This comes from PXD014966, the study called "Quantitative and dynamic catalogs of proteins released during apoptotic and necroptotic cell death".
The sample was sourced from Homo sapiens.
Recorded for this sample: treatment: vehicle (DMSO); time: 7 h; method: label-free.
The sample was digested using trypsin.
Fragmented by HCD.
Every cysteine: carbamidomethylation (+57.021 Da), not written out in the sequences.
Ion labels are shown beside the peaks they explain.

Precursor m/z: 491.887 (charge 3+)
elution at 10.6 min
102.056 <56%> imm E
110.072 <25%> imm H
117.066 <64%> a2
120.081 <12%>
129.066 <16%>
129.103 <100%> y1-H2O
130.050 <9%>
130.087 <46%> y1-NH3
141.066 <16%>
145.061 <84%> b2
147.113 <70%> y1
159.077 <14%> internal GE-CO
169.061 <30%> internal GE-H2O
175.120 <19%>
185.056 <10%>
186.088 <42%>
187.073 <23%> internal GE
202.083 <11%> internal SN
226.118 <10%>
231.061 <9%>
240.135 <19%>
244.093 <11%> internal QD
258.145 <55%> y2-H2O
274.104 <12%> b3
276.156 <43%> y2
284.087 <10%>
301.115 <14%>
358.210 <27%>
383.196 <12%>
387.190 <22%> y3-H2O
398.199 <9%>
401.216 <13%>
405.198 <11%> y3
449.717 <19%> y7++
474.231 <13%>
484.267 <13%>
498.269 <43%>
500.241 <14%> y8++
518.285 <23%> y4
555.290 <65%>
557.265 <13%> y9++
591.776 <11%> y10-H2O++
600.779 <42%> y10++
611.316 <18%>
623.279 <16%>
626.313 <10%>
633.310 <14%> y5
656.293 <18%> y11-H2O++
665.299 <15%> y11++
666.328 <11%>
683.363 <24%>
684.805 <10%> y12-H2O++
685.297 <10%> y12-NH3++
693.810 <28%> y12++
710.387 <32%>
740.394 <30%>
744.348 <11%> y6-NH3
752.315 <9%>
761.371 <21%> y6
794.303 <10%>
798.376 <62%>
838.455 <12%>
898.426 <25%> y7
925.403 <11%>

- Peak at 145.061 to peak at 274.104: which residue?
  The peaks are 129.043 apart, matching glutamate (E) with residue mass 129.043.

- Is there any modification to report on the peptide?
  No.

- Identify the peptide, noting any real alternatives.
  SGESNTHQDIEEK (0.99)

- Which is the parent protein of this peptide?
  ATP-dependent clpX-like chaperone, mitochondrial (CLPX, O76031), residues 463 to 475.

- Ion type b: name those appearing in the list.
  b2 and b3.

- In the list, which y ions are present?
  y1, y2, y3, y4, y5, y6, y7, y8, y9, y10, y11 and y12.

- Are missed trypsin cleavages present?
  No.